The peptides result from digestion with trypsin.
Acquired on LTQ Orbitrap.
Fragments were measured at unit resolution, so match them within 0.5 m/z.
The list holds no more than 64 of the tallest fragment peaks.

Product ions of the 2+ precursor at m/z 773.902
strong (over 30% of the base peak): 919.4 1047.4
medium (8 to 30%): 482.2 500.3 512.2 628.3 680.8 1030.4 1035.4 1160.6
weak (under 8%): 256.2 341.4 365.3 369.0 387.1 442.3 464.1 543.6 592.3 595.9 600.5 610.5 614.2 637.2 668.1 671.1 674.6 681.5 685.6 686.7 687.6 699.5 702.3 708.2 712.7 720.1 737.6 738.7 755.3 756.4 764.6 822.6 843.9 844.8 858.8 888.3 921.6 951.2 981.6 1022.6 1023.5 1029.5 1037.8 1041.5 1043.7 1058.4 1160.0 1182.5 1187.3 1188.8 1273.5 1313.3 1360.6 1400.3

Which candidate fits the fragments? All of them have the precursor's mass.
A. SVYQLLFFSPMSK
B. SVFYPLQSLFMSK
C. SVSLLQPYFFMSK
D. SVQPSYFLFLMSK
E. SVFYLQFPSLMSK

C, which is SVSLLQPYFFMSK. Matched ions (b and y): 7 for A, 9 for B, 18 for C, 7 for D and 8 for E.

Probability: 99%
Peak assignments: 365.3: y3 +MSK, 512.2: y4 +F, 919.4: y7 +PYF, 1047.4: y8 +Q, 1160.6: y9 +L, 1273.5: y10 +L, 637.2: y10 2+, 1360.6: y11 +S, 680.8: y11 2+, 387.1: b4, 500.3: b5 +L, 628.3: b6 +Q, 1035.4: b9 +PYF, 1182.5: b10 +F, 1029.5: y8-H2O, 1030.4: y8-NH3, 256.2: b3-H2O, 482.2: b5-H2O, 708.2: b7-NH3